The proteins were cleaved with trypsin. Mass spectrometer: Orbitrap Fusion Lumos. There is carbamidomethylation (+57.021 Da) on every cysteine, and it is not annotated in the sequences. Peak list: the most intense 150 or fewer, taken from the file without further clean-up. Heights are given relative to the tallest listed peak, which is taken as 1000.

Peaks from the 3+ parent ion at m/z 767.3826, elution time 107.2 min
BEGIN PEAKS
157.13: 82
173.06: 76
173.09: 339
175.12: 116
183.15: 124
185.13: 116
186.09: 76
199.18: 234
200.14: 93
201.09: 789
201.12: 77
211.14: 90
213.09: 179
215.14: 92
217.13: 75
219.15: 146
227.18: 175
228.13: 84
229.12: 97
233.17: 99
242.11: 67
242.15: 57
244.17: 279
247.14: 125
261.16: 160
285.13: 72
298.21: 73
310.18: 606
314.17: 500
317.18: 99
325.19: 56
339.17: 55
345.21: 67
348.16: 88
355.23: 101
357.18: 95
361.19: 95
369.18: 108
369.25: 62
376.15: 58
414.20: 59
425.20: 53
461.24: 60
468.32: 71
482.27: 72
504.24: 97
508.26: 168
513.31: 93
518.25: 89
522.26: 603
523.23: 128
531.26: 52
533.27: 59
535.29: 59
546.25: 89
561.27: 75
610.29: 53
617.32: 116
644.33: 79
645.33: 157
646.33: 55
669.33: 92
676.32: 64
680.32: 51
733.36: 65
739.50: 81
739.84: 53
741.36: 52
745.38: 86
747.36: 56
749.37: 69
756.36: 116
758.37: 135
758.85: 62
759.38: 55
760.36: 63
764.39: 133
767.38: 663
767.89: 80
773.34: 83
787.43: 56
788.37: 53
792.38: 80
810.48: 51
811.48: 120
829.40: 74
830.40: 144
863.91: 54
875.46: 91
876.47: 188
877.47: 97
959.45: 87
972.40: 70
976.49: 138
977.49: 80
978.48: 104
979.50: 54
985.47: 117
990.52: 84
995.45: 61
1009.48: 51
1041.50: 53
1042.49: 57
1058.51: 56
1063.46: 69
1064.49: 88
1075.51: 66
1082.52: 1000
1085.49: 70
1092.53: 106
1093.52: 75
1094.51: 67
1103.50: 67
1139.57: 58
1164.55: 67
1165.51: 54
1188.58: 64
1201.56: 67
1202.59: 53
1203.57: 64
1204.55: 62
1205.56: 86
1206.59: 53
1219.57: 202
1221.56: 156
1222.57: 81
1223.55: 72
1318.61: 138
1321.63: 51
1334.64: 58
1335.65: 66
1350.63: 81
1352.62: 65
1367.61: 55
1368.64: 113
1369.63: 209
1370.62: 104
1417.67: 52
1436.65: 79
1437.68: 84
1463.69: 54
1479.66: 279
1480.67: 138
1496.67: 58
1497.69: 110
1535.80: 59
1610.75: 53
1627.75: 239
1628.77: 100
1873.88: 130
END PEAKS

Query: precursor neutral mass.
2299.126 Da. Working: subtract the proton mass 1.00728 from the m/z, then multiply by 3.

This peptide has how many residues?
It contains 19 residues.

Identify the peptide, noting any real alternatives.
{"AELLFVFNFHPTQSFPDYK": "99%"}

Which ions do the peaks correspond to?
310.18 y2, 425.20 y3, 522.26 y4, 669.33 y5, 756.36 y6, 985.47 y8, 1082.52 y9, 1219.57 y10, 610.29 y10++, 1627.75 y13, 863.91 y14++, 1873.88 y15, 201.09 b2, 314.17 b3, 504.24 y4-H2O, 1201.56 y10-H2O, 764.39 b13-NH3++, 173.09 a2, 767.38 p+++, 361.19 VFN internal, 376.15 PDY internal, 414.20 PTQS internal, 546.25 FNFH internal, 561.27 PTQSF internal

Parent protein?
1,4-alpha-glucan branching enzyme (g.36444, A0A1B6GZP8, Cuerna arida), residues 613 to 631.

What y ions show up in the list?
y2, y3, y4, y5, y6, y8, y9, y10, y13, y14 and y15.